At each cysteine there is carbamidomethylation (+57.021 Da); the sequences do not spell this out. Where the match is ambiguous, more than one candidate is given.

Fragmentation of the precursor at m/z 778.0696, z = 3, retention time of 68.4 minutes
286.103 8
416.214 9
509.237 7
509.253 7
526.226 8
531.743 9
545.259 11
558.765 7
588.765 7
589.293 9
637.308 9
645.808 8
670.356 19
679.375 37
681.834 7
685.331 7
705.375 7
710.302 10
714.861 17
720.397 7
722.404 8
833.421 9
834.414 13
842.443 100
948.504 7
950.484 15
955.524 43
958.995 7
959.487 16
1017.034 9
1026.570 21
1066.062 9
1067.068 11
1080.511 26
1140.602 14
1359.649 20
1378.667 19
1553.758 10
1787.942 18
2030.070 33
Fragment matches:
679.38 y6
842.44 y7
955.52 y8
1026.57 y9
1140.60 y10
1787.94 y15
959.00 y16++
2030.07 y17
1066.06 y18++
416.21 b4
545.26 b5
950.48 y16-NH3++
286.10 b3-NH3
531.74 b9-NH3++
1359.65 b12-H2O
ID: SNTLEYKENINALYAQYGLK (90%)
Molecular formula: C105H162N26O34
Calculated mass: 2331.1747 Da
Precursor mass error: +5.3 ppm
Cleavages seen: 9 of 19
Source protein: Outer membrane receptor for ferrienterochelin and colicins (SAMN05444388_102341, A0A1M5J1B1)
Residues whose order the peaks leave open: S1-N2, Y6-I10, A15-K20

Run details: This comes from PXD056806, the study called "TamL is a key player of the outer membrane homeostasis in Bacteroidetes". Species: Flavobacterium johnsoniae. Enzymatic digestion was performed using trypsin. Analysis was carried out on timsTOF Pro.